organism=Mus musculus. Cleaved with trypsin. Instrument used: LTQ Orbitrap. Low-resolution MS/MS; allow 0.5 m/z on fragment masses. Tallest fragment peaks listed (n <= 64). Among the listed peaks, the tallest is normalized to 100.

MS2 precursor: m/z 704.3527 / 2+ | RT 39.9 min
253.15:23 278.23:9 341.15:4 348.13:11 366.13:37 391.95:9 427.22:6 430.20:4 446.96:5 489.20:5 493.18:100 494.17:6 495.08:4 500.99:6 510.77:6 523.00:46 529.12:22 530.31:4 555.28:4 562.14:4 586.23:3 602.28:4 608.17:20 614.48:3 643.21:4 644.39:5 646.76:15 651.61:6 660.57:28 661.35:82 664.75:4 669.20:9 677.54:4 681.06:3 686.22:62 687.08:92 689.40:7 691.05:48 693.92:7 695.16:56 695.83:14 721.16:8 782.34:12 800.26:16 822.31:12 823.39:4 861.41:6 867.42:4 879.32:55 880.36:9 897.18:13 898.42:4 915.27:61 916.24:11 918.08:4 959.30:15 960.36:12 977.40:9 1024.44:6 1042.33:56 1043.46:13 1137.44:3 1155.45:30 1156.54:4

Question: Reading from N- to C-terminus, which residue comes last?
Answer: Arginine, i.e. R.

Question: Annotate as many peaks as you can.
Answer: {"493.18": "y4", "608.17": "y5", "721.16": "y6", "822.31": "y7", "879.32": "y8", "1042.33": "y9", "1155.45": "y10", "646.76": "y11 2+", "253.15": "b2", "366.13": "b3", "529.12": "b4", "586.23": "b5", "687.08": "b6", "800.26": "b7", "915.27": "b8", "861.41": "y8-H2O", "1024.44": "y9-H2O", "1137.44": "y10-H2O", "348.13": "b3-H2O", "669.20": "b6-H2O", "782.34": "b7-H2O", "695.16": "prec-H2O 2+", "494.17": "y4 iso1", "530.31": "b4 iso1", "823.39": "y7 iso1", "880.36": "y8 iso1", "916.24": "b8 iso1", "1043.46": "y9 iso1", "1156.54": "y10 iso1"}

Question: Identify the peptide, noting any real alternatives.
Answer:
1. DHLYGTLDPNTR[+6.0201]: confident

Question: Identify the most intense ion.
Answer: The peak at m/z 493.18 is y4: the last 4 residues (PNTR), charge 1+.

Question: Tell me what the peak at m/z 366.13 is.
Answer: That peak, m/z 366.13, is b3: the first 3 residues (DHL), charge 1+.

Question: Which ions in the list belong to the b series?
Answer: b2, b3, b4, b5, b6, b7 and b8.